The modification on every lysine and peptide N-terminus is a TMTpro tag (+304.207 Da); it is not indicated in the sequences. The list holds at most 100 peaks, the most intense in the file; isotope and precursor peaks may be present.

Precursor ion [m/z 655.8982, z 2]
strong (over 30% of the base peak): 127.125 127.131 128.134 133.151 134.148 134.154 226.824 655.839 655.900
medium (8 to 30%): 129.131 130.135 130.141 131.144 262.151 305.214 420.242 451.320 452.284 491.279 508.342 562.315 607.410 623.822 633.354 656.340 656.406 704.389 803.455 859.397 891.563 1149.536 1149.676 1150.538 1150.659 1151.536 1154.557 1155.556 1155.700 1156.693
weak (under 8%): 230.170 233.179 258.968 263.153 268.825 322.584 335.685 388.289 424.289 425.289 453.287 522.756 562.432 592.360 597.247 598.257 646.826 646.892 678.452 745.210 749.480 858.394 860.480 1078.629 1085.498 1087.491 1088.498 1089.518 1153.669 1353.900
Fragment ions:
mz,ion
655.900,precursor²⁺
134.148,reporter ion
134.154,reporter ion
127.125,reporter ion
133.151,reporter ion
127.131,reporter ion
128.134,reporter ion
130.141,reporter ion
129.131,reporter ion
656.406,precursor²⁺ 13C
704.389,b_5
130.135,reporter ion
131.144,reporter ion
633.354,b_4
420.242,b_1
803.455,b_6
508.342,y_2
305.214,tag ion
451.320,y_1
607.410,y_3
491.279,b_2
562.315,b_3
891.563,y_7
749.480,y_5
678.452,y_4
860.480,b_7
646.892,precursor-H2O²⁺
Leading candidate: DAAAAVGK (99%)
Elemental formula: C45[13C]14H101N11[15N]4O17
Calculated mass: 1309.7851 Da
Precursor mass error: -2.5 ppm
Bonds covered: 7 of 7

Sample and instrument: The digestion used trypsin. The experiment used Orbitrap Fusion Lumos as its mass spectrometer.